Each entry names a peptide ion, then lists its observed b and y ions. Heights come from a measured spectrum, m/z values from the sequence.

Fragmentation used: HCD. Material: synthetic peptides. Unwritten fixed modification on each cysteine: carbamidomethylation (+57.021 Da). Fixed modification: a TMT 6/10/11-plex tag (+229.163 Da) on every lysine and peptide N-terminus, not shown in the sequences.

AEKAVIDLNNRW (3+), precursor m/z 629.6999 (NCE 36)
205.097 = 40 [y1]
301.207 = 60 [b1]
361.198 = 20 [y2]
394.258 = 70 [b3++]
429.776 = 200 [b4++]
430.250 = 90 [b2]
475.241 = 20 [y3]
479.310 = 350 [b5++]
535.852 = 170 [b6++]
589.284 = 40 [y4]
593.366 = 999 [b7++]
649.908 = 190 [b8++]
702.368 = 629 [y5]
706.929 = 170 [b9++]
729.425 = 80 [y10++]
763.951 = 170 [b10++]
793.946 = 60 [y11++]
817.395 = 140 [y6]
930.479 = 170 [y7]
957.613 = 30 [b5]
1100.585 = 90 [y9]

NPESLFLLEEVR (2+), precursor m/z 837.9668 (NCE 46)
175.119 = 999 [y1]
274.187 = 829 [y2]
344.213 = 999 [b1]
403.230 = 230 [y3]
441.266 = 100 [b2]
532.273 = 80 [y4]
570.308 = 290 [b3]
645.357 = 100 [y5]
657.341 = 569 [b4]
758.441 = 90 [y6]
770.425 = 569 [b5]
905.509 = 100 [y7]
917.493 = 390 [b6]
1018.593 = 40 [y8]
1030.577 = 90 [b7]
1105.625 = 120 [y9]
1143.661 = 10 [b8]
1234.668 = 40 [y10]
1331.721 = 120 [y11]
1500.815 = 10 [b11]

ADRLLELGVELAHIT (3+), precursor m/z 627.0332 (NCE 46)
233.150 = 20 [y2]
286.671 = 30 [b3++]
301.207 = 10 [b1]
370.208 = 20 [y3]
399.755 = 20 [b5++]
416.234 = 50 [b2]
464.277 = 110 [b6++]
520.819 = 50 [b7++]
549.329 = 390 [b8++]
572.335 = 10 [b3]
598.864 = 340 [b9++]
654.382 = 20 [y12++]
663.385 = 999 [b10++]
719.927 = 140 [b11++]
755.446 = 30 [b12++]
798.503 = 10 [b5]
927.546 = 30 [b6]
1040.630 = 10 [b7]
1097.652 = 70 [b8]
1196.720 = 30 [b9]
1325.763 = 100 [b10]